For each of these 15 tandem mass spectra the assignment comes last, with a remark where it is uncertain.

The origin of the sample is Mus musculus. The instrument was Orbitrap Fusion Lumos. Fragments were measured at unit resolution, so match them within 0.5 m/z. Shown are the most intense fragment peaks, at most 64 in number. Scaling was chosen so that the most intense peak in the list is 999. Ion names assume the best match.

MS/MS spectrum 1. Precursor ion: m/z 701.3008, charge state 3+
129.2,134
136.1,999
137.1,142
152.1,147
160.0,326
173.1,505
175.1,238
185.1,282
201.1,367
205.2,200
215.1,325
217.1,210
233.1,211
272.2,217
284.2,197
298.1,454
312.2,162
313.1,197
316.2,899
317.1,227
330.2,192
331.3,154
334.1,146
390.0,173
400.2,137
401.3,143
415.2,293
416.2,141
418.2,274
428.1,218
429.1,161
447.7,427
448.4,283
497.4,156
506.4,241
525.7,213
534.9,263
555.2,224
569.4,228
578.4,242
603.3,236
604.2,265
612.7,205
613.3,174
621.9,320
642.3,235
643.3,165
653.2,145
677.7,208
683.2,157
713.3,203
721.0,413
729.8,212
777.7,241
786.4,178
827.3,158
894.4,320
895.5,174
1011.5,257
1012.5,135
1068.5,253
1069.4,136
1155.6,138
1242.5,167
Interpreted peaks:
ion	m/z
y1	175.1
y5	653.2
y13^3	447.7
b2	233.1
b3	334.1
b10^2	497.4
y4-H3PO4	418.2
y6-H3PO4	642.3
y7-H3PO4	713.3
y8-H3PO4	827.3
y10-H3PO4	1011.5
y10-H3PO4^2	506.4
y11-H3PO4	1068.5
y11-H3PO4^2	534.9
y12-H3PO4	1155.6
y12-H3PO4^2	578.4
y13-H3PO4	1242.5
y13-H3PO4^2	621.9
y15-H3PO4^2	729.8
y16-H3PO4^2	786.4
b2-H2O	215.1
b3-H2O	316.2
b4-H2O	415.2
a2	205.2
y5-H3PO4 or y10^2	555.2
y11-H3PO4 iso1	1069.4
Peptide call: MTTVLSESSGPSNASHS[+79.9663]SSR (0.35); or MTTVLSESSGPSNASHSSS[+79.9663]R (0.35); or MTTVLSESSGPSNASHSS[+79.9663]SR (0.25)
The site of the modification is ambiguous.
Source protein: Phospholipid transfer protein C2CD2L (C2cd2l, Q80X80)

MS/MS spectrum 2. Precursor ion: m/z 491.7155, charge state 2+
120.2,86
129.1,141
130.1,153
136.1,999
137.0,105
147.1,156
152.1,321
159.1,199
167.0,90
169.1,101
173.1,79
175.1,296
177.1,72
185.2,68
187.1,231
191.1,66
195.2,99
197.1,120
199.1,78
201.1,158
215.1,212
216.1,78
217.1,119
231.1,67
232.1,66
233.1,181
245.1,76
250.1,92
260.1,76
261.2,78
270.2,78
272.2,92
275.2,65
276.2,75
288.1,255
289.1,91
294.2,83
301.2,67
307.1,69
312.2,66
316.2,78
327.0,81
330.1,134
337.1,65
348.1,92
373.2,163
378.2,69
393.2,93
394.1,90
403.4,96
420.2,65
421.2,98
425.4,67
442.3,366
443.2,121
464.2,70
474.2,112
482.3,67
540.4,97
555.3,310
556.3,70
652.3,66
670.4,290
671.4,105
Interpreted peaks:
ion	m/z
y1	175.1
y2	272.2
y3	373.2
y4	540.4
b2	215.1
y4-H3PO4	442.3
y6-H3PO4	670.4
b2-H2O	197.1
a2	187.1
y6-H3PO4 iso1	671.4
Peptide call: DVLDS[+79.9663]TPR (0.90); or DVLDST[+79.9663]PR (0.05); or DVDLS[+79.9663]TPR (0.05)
Modifications: phosphorylation on S5; Elemental formula: C37H64N11O18P; Calculated mass: 981.4168 Da; Cleavages seen: 5 of 7; Source protein: Epithelial sodium channel subunit gamma (Scnn1g, Q9WU39)

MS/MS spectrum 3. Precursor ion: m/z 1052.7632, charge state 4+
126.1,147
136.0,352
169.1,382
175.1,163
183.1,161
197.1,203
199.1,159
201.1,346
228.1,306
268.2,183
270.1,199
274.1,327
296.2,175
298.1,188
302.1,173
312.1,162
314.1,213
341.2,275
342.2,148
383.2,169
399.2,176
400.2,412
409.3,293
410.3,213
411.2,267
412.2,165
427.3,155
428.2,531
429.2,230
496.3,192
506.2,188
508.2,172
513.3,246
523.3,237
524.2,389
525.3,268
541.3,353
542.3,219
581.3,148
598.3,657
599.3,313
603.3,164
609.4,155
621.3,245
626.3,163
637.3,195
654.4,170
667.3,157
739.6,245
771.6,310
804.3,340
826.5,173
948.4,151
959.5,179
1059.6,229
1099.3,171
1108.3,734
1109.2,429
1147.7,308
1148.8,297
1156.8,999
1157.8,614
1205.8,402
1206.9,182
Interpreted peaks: -
Peptide call: not identified

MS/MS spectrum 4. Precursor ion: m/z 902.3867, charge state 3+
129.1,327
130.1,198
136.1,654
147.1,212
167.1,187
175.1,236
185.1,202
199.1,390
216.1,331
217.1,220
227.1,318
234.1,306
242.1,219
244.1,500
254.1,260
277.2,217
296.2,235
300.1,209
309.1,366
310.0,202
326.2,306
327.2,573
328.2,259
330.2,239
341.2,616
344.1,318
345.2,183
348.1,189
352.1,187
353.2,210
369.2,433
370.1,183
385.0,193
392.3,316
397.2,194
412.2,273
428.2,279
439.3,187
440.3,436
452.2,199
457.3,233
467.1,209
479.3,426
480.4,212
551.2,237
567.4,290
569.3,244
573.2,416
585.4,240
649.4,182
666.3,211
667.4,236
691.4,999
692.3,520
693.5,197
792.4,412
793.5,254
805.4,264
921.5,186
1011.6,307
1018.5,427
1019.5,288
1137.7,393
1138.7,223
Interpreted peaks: -
Peptide call: no confident match

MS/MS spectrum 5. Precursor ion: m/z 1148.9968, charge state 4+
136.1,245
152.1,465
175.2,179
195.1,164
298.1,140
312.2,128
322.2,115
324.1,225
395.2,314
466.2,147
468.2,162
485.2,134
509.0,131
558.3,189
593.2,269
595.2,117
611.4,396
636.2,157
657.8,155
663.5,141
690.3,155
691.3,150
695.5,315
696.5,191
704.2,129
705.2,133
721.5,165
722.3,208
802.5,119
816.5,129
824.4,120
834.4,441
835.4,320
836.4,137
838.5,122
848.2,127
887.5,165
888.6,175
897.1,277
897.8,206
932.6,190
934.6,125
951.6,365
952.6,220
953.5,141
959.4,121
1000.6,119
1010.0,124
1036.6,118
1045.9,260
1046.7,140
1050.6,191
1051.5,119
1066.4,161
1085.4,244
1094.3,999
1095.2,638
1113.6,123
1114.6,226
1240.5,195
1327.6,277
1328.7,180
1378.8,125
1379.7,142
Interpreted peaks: -
Peptide call: unidentified

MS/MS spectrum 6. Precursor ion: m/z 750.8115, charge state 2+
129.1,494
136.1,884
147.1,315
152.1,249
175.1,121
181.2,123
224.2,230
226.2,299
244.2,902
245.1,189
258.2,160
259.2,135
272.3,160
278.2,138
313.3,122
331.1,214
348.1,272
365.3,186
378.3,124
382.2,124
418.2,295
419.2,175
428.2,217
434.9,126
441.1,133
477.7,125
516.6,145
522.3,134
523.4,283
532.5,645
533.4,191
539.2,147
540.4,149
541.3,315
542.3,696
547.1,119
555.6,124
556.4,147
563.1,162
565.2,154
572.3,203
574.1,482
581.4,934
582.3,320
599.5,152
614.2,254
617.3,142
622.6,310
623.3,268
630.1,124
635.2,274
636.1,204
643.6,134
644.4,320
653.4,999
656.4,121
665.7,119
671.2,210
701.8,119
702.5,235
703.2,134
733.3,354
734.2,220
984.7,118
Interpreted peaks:
ion	m/z
y1	147.1
y2	244.2
y3	331.1
y4	418.2
y5	547.1
y6	644.4
y9	984.7
y10^2	541.3
b5	614.2
b9^2	542.3
y1-H2O	129.1
y2-H2O	226.2
Peptide call: GT[+79.9663]T[+79.9663]PPRSPESSPK (0.85); or GTT[+79.9663]PPRS[+79.9663]PESSPK (0.10)
The site of the modification is ambiguous.
Modifications: phosphorylation on T2 and phosphorylation on T3; Elemental formula: C56H95N17O27P2; Calculated mass: 1499.6059 Da; Cleavages seen: 9 of 12; Source protein: Junctophilin-1 (Jph1, Q9ET80)

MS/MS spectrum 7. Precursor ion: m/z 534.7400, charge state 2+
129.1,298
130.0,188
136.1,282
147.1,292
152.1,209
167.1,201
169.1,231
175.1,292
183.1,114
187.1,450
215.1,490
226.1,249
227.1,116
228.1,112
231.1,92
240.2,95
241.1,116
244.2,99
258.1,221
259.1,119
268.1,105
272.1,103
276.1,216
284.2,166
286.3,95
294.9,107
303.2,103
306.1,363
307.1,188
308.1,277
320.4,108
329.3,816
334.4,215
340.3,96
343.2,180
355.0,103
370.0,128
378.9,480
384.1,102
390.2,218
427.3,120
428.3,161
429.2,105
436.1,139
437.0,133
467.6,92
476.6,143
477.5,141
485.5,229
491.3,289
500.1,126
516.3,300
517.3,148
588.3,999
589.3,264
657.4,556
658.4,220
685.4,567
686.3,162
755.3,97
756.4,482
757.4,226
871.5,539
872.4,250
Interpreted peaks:
ion	m/z
y1	175.1
y2	303.2
y3	390.2
y4	491.3
y5	588.3
y5^2	294.9
y6	755.3
b2	215.1
y6-H3PO4	657.4
y6-H3PO4^2	329.3
y7-H3PO4	756.4
y8-H3PO4	871.5
a2	187.1
y5 iso1	589.3
y6-H3PO4 iso1	658.4
y7-H3PO4 iso1	757.4
y8-H3PO4 iso1	872.4
Peptide call: VDVS[+79.9663]PTSQR (0.99)
Modifications: phosphorylation on S4; Elemental formula: C40H70N13O19P; Calculated mass: 1067.4649 Da; Cleavages seen: 7 of 8; Source protein: Aconitate hydratase, mitochondrial (Aco2, Q99KI0)

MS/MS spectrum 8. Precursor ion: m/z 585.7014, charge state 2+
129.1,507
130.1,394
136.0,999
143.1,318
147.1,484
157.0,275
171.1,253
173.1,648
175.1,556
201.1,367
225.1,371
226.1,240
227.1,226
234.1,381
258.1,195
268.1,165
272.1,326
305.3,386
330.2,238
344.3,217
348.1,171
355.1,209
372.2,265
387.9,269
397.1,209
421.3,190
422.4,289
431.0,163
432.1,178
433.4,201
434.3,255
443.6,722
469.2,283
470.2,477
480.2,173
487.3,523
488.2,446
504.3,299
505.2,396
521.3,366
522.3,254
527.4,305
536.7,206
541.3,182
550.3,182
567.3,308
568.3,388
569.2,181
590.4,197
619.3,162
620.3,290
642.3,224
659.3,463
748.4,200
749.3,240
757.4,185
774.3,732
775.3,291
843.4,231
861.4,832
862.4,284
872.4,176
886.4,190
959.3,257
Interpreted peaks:
ion	m/z
y1	147.1
y2	234.1
y3	305.3
y4	434.3
y5	521.3
b2	201.1
y1-H2O	129.1
y5-NH3	504.3
y7-H3PO4	757.4
y8-H3PO4	872.4
y9-H3PO4	959.3
y9-H3PO4^2	480.2
a2	173.1
precursor-H3PO4^2	536.7
Peptide call: LSDS[+79.9663]S[+79.9663]SEASK (0.60); or LS[+79.9663]DSS[+79.9663]SEASK (0.15); or LS[+79.9663]DS[+79.9663]SSEASK (0.15); or LSDS[+79.9663]SS[+79.9663]EASK (0.05)
The site of the modification is ambiguous.
Source protein: Sodium channel protein type 1 subunit alpha (Scn1a, A2APX8)

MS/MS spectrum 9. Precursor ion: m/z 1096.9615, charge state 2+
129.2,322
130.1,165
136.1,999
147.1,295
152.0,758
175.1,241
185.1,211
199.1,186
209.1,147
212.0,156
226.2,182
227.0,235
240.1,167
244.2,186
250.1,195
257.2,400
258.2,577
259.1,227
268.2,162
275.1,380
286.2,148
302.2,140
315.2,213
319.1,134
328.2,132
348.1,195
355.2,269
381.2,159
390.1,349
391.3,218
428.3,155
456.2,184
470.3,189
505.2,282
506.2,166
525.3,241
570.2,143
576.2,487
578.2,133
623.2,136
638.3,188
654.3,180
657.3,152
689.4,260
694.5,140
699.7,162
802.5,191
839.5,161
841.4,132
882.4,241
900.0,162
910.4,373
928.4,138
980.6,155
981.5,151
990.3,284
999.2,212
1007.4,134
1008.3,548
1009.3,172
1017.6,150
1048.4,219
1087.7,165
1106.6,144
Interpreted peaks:
ion	m/z
y1	147.1
y2	275.1
y3	390.1
y4	505.2
y5	576.2
y6	689.4
y7	802.5
y1-H2O	129.2
y2-H2O	257.2
y2-NH3	258.2
b4-H3PO4	456.2
b5-H3PO4	623.2
b9-H3PO4	1008.3
b9-H3PO4 iso1	1009.3
Peptide call: S[+79.9663]TERS[+79.9663]QEGAPSTLLADDQK (0.65); or ST[+79.9663]ERS[+79.9663]QEGAPSTLLADDQK (0.20); or S[+79.9663]T[+79.9663]ERSQEGAPSTLLADDQK (0.10)
The site of the modification is ambiguous.
Source protein: Tau-tubulin kinase 1 (Ttbk1, Q6PCN3)

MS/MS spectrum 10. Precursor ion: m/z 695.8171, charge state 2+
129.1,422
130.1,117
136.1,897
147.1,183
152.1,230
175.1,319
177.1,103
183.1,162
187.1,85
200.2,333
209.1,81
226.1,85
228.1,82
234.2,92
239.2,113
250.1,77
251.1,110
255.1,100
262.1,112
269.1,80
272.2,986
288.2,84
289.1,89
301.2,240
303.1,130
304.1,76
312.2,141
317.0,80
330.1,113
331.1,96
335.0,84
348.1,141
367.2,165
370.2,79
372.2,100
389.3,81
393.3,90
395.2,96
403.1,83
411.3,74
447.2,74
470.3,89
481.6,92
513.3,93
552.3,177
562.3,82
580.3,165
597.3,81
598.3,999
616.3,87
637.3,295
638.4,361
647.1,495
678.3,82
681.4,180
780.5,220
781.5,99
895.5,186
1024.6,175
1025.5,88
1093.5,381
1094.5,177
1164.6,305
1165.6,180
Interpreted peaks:
ion	m/z
y1	175.1
y2	288.2
y3	389.3
y4	552.3
y5	681.4
y6	780.5
y7	895.5
y8	1024.6
b2	200.2
b3	367.2
y9-H3PO4	1093.5
y10-H3PO4	1164.6
b2-NH3	183.1
b3-H3PO4	269.1
b5-H3PO4	513.3
b7-H2O^2	411.3
precursor-H3PO4^2	647.1
imm. Y	136.1
y6 iso1	781.5
y8 iso1	1025.5
y9-H3PO4 iso1	1094.5
y10-H3PO4 iso1	1165.6
Peptide call: KAS[+79.9663]EDVEYTLR (0.99)
Modifications: phosphorylation on S3; Elemental formula: C56H92N15O24P; Calculated mass: 1389.6177 Da; Cleavages seen: 9 of 10; Source protein: Proton myo-inositol cotransporter (Slc2a13, Q3UHK1)

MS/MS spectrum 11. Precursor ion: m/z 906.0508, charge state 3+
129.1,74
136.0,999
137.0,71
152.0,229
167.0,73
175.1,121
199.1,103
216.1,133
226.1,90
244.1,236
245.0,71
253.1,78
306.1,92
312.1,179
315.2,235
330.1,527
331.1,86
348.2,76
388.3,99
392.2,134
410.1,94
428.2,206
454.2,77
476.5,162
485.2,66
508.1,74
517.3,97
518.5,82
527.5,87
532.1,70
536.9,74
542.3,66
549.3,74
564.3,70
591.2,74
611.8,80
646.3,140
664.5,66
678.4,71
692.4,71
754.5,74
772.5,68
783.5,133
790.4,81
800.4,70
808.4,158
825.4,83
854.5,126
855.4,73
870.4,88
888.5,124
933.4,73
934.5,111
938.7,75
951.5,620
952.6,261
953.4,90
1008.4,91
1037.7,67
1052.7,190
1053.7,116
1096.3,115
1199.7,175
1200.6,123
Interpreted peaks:
ion	m/z
y1	175.1
y3	388.3
y4	517.3
y5	646.3
y6	783.5
y6^2	392.2
y7	854.5
y8	951.5
y8^2	476.5
y9	1052.7
y10	1199.7
y14^2	808.4
b5	542.3
y8-H2O	933.4
y8-NH3	934.5
b6-NH3	692.4
b6-H3PO4^2	306.1
y7 iso1	855.4
y8 iso1	952.6
y9 iso1	1053.7
y10 iso1	1200.6
Peptide call: NSSPRS[+79.9663]PT[+79.9663]NSSEIFTPAHEENVR (0.25); or NSSPRS[+79.9663]PTNSS[+79.9663]EIFTPAHEENVR (0.20); or NSSPRS[+79.9663]PTNS[+79.9663]SEIFTPAHEENVR (0.15); or NSS[+79.9663]PRS[+79.9663]PTNSSEIFTPAHEENVR (0.05)
The site of the modification is ambiguous.

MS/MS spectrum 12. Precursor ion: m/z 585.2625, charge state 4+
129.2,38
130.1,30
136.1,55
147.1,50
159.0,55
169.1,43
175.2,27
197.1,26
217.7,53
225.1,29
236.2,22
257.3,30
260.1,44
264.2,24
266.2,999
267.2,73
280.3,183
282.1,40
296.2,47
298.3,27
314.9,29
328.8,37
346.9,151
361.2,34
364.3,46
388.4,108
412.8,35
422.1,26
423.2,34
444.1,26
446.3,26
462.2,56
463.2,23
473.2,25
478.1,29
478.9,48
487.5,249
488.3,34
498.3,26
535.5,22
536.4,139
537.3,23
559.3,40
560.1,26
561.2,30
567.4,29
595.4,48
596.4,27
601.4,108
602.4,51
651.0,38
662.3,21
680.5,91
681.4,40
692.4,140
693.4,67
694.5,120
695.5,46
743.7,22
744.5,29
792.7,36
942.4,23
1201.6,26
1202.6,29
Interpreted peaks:
ion	m/z
y1	147.1
y2	260.1
y4	446.3
y6	680.5
b2	225.1
b3	296.2
y1-H2O	129.2
y11-H3PO4	1201.6
y11-H3PO4^2	601.4
y13-H3PO4^2	694.5
b5-H3PO4	462.2
b6-H3PO4	559.3
b6-H3PO4^2	280.3
b7-H3PO4^2	328.8
b5-H3PO4 iso1	463.2
y6 iso1	681.4
Peptide call: HSAPS[+79.9663]PPVSVGS[+79.9663]EEHPHSVLK (0.90); or HSAPS[+79.9663]PPVS[+79.9663]VGSEEHPHSVLK (0.05)
The site of the modification is ambiguous.
Modifications: phosphorylation on S5 and phosphorylation on S12; Elemental formula: C95H150N28O37P2; Calculated mass: 2337.0192 Da; Cleavages seen: 6 of 20; Source protein: Purine-rich element-binding protein gamma (Purg, Q8R4E6)

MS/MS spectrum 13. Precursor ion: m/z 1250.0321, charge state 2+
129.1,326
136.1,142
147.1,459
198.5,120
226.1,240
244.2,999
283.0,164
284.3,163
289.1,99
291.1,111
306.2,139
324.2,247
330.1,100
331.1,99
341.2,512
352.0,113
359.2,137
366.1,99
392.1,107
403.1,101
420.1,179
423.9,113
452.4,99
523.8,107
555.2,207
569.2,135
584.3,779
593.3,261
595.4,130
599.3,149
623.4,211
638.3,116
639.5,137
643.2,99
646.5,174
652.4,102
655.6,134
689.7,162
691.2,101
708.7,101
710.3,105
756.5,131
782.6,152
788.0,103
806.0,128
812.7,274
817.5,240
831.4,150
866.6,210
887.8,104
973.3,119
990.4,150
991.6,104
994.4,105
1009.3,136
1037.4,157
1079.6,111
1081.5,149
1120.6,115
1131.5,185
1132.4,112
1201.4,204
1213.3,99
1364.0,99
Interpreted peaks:
ion	m/z
y1	147.1
y2	244.2
y3	359.2
y5	584.3
y8	866.6
y10	1081.5
y15^2	788.0
y16^2	831.4
y1-H2O	129.1
y2-H2O	226.1
y3-H2O	341.2
y6-NH3	638.3
b6-H3PO4	555.2
b22-H3PO4^2	1079.6
y9 or a10	994.4
Peptide call: S[+79.9663]AQDGNNASPSHTASQPNAPQDPK (0.95)
Modifications: phosphorylation on S1; Elemental formula: C97H152N33O43P; Calculated mass: 2498.0459 Da; Cleavages seen: 8 of 23; Source protein: E3 ubiquitin-protein ligase DZIP3 (Dzip3, Q7TPV2)

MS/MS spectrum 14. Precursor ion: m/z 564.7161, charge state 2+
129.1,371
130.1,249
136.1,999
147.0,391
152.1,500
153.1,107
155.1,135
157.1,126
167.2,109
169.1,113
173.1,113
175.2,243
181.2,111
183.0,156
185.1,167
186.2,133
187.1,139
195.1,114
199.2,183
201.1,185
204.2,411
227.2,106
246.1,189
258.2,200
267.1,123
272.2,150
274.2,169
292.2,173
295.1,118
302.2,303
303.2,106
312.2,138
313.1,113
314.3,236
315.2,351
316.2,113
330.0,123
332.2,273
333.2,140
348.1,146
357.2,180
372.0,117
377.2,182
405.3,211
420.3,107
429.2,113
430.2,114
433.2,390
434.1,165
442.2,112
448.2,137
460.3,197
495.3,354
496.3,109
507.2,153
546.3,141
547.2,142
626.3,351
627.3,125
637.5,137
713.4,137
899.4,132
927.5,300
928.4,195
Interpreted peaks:
ion	m/z
y1	147.0
y2	204.2
y3	332.2
y4	495.3
y5	626.3
y1-H2O	129.1
y2-NH3	187.1
y3-NH3	315.2
y8-H3PO4	899.4
b2-H3PO4	201.1
b3-H3PO4	258.2
b4-H3PO4	405.3
imm. Y	136.1
y4 iso1	496.3
y5 iso1	627.3
Peptide call: MS[+79.9663]GFMYQGK (0.99)
Modifications: phosphorylation on S2; Elemental formula: C46H70N11O16PS2; Calculated mass: 1127.4181 Da; Cleavages seen: 5 of 8; Source protein: Rho guanine nucleotide exchange factor 6 (Arhgef6, Q8K4I3)

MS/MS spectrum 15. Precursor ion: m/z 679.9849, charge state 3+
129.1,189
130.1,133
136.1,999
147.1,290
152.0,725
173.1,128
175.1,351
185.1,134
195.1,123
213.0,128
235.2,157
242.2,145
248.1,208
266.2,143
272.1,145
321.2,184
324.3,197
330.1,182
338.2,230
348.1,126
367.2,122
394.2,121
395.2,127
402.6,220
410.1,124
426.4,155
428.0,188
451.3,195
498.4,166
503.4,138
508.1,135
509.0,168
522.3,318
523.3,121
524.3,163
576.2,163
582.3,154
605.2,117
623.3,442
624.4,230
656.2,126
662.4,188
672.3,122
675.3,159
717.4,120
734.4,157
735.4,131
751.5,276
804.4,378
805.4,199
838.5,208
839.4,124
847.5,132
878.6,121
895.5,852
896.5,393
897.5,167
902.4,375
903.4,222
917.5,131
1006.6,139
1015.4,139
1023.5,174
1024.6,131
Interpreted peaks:
ion	m/z
y1	175.1
y2	338.2
y3	451.3
y4	522.3
y5	623.3
y6	751.5
y7	838.5
y8	895.5
y9	1023.5
b8	902.4
b9	1015.4
y2-NH3	321.2
y6-NH3	734.4
b6-H3PO4	576.2
b6-H2O	656.2
b7-H3PO4	675.3
b8-H3PO4	804.4
b9-H3PO4	917.5
imm. Y	136.1
y5 iso1	624.4
b8-H3PO4 iso1	805.4
y7 iso1	839.4
y8 iso1	896.5
b8 iso1	903.4
y9 iso1	1024.6
Peptide call: S[+79.9663]PNHGTVELQGSQTALYR (0.70); or SPNHGT[+79.9663]VELQGSQTALYR (0.30)
The site of the modification is ambiguous.
Source protein: Plakophilin-4 (Pkp4, Q68FH0)